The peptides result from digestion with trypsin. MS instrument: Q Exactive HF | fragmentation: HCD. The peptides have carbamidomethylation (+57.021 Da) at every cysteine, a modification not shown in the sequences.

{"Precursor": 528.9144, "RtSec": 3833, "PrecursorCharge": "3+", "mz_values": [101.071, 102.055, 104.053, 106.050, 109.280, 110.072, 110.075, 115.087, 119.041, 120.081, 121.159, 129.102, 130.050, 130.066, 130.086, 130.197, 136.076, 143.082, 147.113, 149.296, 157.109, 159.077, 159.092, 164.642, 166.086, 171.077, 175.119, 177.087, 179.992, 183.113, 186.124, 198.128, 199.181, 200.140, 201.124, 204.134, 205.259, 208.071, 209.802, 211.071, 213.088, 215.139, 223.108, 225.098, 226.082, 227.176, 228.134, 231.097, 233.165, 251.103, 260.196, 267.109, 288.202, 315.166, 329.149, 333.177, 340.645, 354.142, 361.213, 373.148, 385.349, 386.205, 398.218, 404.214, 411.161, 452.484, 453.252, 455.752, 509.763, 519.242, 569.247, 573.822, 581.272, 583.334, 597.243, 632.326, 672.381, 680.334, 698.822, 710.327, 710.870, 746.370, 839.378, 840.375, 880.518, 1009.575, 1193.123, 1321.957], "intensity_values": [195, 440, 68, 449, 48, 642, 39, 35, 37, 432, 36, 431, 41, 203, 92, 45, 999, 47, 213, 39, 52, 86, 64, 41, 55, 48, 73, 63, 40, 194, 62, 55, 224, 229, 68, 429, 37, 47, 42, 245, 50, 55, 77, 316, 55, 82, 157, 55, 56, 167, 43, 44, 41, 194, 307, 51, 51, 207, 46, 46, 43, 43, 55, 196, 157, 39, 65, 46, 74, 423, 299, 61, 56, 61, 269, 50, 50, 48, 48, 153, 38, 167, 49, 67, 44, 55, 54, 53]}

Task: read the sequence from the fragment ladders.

Since the precursor at m/z 528.9144 has charge 3+, its neutral mass is 1583.721 Da.

From a start of water plus a proton (19.018), the y ions read from the C-terminal end:
y1 147.113: +128.095 = K
y2 204.134: +57.021 = G
y3 333.177: +129.043 = E
y4 404.214: +71.037 = A
y5 519.242: +115.028 = D
y6 632.326: +113.084 = L/I
y7 746.370: +114.044 = N
Last y -> MH+ (whole peptide): 838.36 = residues left unassigned

b ions read from the N-terminal end; the starting point is a proton (1.007):
b2 225.098: +224.091 = possibly H + S
b3 354.142: +129.044 = E
b4 411.161: +57.019 = G
b5 597.243: +186.082 = W
b6 710.327: +113.084 = L/I
b7 839.378: +129.051 = E

That gives {224.091}EGWLENLDAEGK; these steps do not settle the rest. Read L as L or I.

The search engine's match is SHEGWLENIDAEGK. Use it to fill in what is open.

SH accounts for the 224.091 gap (calc. 224.091).
Its calculated mass is 1583.722 Da, and the precursor gives 1583.721.

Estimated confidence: 0.99
Peak annotations: imm. E = 102.055 | imm. H = 110.072 | y1-H2O = 129.102 | y1-NH3 = 130.086 | y1 = 147.113 | imm. W = 159.092 | y2-H2O = 186.124 | y2 = 204.134 | b2 = 225.098 | y3-H2O = 315.166 | y3 = 333.177 | b3 = 354.142 | int. EGW = 373.148 | y4-H2O = 386.205 | y4 = 404.214 | b4 = 411.161 | y5 = 519.242 | a5 = 569.247 | b5 = 597.243 | y6 = 632.326 | b6 = 710.327 | y7 = 746.370 | b7 = 839.378